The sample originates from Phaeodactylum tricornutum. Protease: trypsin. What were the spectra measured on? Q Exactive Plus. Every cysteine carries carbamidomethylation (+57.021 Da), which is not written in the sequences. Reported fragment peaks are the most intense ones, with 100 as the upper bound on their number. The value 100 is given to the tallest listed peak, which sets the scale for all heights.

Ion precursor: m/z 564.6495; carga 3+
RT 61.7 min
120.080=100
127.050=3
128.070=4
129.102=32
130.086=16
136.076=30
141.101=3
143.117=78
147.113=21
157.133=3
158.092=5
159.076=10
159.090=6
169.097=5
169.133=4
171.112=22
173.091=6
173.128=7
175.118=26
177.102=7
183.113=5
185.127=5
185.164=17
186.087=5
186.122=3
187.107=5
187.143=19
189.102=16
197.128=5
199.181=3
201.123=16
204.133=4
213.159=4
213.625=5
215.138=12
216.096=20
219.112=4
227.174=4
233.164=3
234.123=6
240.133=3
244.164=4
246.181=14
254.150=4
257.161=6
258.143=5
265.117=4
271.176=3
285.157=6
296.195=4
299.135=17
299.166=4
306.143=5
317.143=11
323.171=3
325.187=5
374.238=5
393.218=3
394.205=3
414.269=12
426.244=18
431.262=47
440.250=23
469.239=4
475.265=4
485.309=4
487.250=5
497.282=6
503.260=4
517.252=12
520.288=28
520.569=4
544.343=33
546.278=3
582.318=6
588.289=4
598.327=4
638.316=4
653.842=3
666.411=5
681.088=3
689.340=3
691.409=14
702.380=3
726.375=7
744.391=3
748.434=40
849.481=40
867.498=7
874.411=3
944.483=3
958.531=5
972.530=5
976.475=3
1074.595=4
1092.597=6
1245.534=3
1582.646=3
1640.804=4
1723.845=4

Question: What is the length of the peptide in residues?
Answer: It contains 18 residues.

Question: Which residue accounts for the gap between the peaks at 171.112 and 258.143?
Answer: The distance between the peaks is 87.031, which fits the residue mass of serine (S), 87.032.

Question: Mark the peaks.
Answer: y1 +K (147.113) | y2 +V (246.181) | y4 +GA (374.238) | y5 +G (431.262) | y6 +L (544.343) | y7 +F (691.409) | y8 +G (748.434) | y9 +T (849.481) | y12 +GSV (1092.597) | b2 +AV (171.112) | b3 +S (258.143) | b5 +QT (487.250) | b8 +IGS (744.391) | y1-H2O (129.102) | y1-NH3 (130.086) | y12-H2O (1074.595) | b3-H2O (240.133) | b5-H2O (469.239) | b6-H2O (582.318) | b8-H2O (726.375) | a2 (143.117) | int TG (159.076) | int VS-H2O (169.097) | int VT-CO (173.128) | int VT-H2O (183.113) | int GGA (186.087) | int VS (187.107) | int TI-CO (187.143) | int TI-H2O (197.128) | int VT (201.123) | int TI (215.138) | int SQ (216.096) | int GGAV (285.157) | int SQT-H2O (299.135) | int TGF (306.143) | int SQT (317.143) | Imm-F (120.080)

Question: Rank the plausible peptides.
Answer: {"AVSQTIGSVTGFLGGAVK": "confident"}

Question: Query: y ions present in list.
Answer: y1, y2, y4, y5, y6, y7, y8, y9 and y12.

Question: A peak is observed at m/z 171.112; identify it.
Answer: That's b2 at m/z 171.112, in other words the first 2 residues (AV), charge 1+.

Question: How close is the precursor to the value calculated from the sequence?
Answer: Error in ppm: +0.8 (calculated m/z 564.6491).

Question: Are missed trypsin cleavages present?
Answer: None were missed.